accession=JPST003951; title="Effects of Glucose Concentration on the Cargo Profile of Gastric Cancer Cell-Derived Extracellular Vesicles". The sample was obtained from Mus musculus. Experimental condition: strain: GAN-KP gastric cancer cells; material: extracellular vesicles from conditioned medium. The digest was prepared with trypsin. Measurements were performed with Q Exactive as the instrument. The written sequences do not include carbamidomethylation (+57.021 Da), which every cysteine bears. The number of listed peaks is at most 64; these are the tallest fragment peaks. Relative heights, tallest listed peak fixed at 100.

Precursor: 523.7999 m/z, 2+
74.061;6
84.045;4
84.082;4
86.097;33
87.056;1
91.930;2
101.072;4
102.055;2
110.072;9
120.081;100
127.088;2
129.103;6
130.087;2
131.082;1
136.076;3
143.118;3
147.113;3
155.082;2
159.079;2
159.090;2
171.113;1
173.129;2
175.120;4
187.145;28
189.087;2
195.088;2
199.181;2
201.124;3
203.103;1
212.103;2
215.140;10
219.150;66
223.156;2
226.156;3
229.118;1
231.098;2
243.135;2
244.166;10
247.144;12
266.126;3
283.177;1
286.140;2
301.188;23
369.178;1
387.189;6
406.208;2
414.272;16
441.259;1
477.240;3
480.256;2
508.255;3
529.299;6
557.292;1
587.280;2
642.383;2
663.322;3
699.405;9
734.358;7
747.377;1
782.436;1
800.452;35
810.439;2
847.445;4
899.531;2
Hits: {"FVTGLDIGPK": "secure"}
Mods: none
Elemental formula: C49H79N11O14
Precursor mass error: +4.2 ppm
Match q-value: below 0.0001
Taxon: Mus musculus
Order not fixed by the main ion series: F1-V2
Peak assignments: imm. T (74.061) | imm. K-NH3 (84.082) | imm. L/I (86.097) | imm. F (120.081) | internal-GP-CO (127.088) | y1-H2O+ (129.103) | y1-NH3+ (130.087) | internal-TG-CO (131.082) | internal-GL-CO (143.118) | y1+ (147.113) | internal-GP (155.082) | internal-TG (159.079) | internal-GL (171.113) | internal-VT-CO (173.129) | internal-VT (201.124) | a2+ (219.150) | y2-H2O+ (226.156) | internal-LD (229.118) | y2+ (244.166) | b2+ (247.144) | y3-H2O+ (283.177) | internal-GLD (286.140) | y3+ (301.188) | internal-TGLD (387.189) | y4+ (414.272) | y9-H2O++ (441.259) | y5+ (529.299) | y6+ (642.383) | y7+ (699.405) | y8-H2O+ (782.436) | y8+ (800.452)